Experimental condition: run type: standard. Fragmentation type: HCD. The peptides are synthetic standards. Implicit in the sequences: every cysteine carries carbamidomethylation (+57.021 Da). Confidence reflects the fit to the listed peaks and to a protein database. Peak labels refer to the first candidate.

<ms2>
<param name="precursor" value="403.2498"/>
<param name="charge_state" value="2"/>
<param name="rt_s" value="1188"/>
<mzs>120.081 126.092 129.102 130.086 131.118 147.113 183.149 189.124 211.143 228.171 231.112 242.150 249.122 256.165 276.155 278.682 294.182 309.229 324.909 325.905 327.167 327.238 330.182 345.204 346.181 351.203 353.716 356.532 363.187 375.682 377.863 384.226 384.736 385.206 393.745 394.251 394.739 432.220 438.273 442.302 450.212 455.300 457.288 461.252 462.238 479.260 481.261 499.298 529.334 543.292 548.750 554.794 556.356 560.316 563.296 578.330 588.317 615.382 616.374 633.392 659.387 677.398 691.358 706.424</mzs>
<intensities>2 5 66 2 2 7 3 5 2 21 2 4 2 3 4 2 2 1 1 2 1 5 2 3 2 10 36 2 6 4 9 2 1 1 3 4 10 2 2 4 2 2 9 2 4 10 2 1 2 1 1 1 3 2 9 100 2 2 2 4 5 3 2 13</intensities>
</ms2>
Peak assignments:
m/z 147.113: y1
m/z 294.182: y2
m/z 351.203: y3
m/z 479.260: y4
m/z 578.330: y5
m/z 706.424: y6
m/z 353.716: y6^2
m/z 228.171: b2
m/z 327.238: b3
m/z 455.300: b4
m/z 659.387: b6
m/z 129.102: y1-H2O
m/z 130.086: y1-NH3
m/z 461.252: y4-H2O
m/z 462.238: y4-NH3
m/z 345.204: y6-NH3^2
m/z 211.143: b2-NH3
m/z 309.229: b3-H2O
m/z 438.273: b4-NH3
m/z 394.739: precursor-NH3^2
m/z 120.081: immonium F
Candidate sequences:
1. VKVQGFK | firm
Theoretical neutral mass: 804.4858 Da
Cleavages seen: 6 of 6
Precursor neutral mass: 804.485 Da
Residues the ladder does not order: none